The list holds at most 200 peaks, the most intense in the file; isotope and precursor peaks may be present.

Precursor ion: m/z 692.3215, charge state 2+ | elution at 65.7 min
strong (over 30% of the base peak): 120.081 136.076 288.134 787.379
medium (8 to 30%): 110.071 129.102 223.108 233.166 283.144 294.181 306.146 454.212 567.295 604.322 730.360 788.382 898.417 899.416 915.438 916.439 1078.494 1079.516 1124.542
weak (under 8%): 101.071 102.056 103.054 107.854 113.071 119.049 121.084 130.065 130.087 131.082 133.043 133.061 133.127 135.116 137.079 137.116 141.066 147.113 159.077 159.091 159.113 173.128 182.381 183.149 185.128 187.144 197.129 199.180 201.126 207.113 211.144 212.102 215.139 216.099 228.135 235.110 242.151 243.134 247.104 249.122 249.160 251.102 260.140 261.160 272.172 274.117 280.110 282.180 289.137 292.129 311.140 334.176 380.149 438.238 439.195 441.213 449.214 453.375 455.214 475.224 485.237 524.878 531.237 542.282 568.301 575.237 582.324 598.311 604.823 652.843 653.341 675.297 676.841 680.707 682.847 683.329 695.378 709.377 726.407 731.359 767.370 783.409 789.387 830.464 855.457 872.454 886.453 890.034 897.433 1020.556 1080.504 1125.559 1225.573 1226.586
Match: GTFYQGYLC(+57.02)FK
Certainty: 0.99
Alternatives: none
Formula: C66H90N14O17S
Bonds covered: 9 of 10
Protein match: Guanine nucleotide exchange factor VAV3 (VAV3, Q9UKW4)
Location: 536-546
Protein's organism: Homo sapiens
Measured neutral mass: 1382.628 Da
Residues whose order the peaks leave open: G1-T2
Fragment annotation:
- 101.071: Q immonium
- 120.081: F immonium
- 121.084: F immonium iso1
- 129.102: y1-H2O
- 130.087: y1-NH3
- 131.082: a2
- 133.043: C(cam) immonium
- 136.076: Y immonium
- 137.079: Y immonium iso1
- 141.066: b2-H2O
- 147.113: y1
- 159.077: b2
- 249.122: internal TF
- 283.144: internal FY-CO
- 288.134: b3-H2O
- 289.137: b3-H2O iso1
- 292.129: internal YQ
- 294.181: y2
- 306.146: b3
- 311.140: internal FY
- 334.176: internal GYL
- 439.195: internal FYQ
- 454.212: y3
- 455.214: y3 iso1
- 531.237: y8-NH3++
- 567.295: y4
- 568.301: y4 iso1
- 730.360: y5
- 731.359: y5 iso1
- 787.379: y6
- 788.382: y6 iso1
- 789.387: y6 iso2
- 898.417: y7-NH3
- 899.416: y7-NH3 iso1
- 915.438: y7
- 916.439: y7 iso1
- 1078.494: y8
- 1225.573: y9

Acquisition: organism=Homo sapiens. Sample conditions: strain: Jurkat; extract: K-GG peptide immunoprecipitation; method: SILAC triple labelling (light/medium/heavy), basic reversed-phase fractionation; fraction: basic reversed-phase fraction 6. The digestion used trypsin. Note that fragmentation was by HCD.